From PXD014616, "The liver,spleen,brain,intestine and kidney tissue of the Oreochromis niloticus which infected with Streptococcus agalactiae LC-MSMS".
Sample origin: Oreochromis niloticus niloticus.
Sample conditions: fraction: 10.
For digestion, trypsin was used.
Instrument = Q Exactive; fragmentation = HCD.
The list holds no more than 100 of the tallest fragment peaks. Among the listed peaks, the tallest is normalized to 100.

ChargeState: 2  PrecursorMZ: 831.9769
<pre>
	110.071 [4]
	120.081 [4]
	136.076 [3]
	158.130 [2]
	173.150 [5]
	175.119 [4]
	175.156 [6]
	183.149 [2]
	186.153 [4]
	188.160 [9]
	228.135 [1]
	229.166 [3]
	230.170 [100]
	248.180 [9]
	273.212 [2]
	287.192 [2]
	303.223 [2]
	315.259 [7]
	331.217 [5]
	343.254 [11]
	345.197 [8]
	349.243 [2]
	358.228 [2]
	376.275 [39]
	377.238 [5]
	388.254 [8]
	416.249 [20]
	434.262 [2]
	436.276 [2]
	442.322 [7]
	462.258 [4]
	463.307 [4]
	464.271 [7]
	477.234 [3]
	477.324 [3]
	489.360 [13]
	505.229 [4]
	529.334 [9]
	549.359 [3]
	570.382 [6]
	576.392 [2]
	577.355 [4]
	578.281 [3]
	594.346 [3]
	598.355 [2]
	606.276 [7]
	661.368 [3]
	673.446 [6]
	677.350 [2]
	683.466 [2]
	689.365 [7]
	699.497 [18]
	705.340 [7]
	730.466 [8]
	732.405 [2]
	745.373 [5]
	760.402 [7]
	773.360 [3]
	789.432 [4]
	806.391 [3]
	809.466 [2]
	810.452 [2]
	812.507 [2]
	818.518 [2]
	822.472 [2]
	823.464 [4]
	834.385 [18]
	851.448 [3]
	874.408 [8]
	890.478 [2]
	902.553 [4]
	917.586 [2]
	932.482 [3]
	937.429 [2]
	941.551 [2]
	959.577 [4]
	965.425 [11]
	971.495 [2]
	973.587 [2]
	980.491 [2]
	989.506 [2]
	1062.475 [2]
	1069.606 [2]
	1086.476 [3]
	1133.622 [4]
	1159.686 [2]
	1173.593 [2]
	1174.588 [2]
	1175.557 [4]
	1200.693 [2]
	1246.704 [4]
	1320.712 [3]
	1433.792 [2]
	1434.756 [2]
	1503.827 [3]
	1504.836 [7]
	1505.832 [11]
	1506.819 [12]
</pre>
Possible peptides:
1. (+229.16)-IVQLEEQMSK(+229.16) (99%)
Mods: a TMT 6/10/11-plex tag on the N-terminus and a TMT 6/10/11-plex tag on K10; Source protein: Coronin (CORO1C, A0A669CZL0); Organism: Oreochromis niloticus; Precursor neutral mass: 1661.939 Da; Residues whose order the peaks leave open: none
Ions assigned: 230.170: tag ion, 376.275: y1, 343.254: b1, 442.322: b2, 315.259: a1, 570.382: b3, 463.307: y2, 823.464: prec-NH3++, 851.448: y5, 1320.712: y9, 594.346: y3, 1069.606: b7, 812.507: b5, 941.551: b6, 980.491: y6, 683.466: b4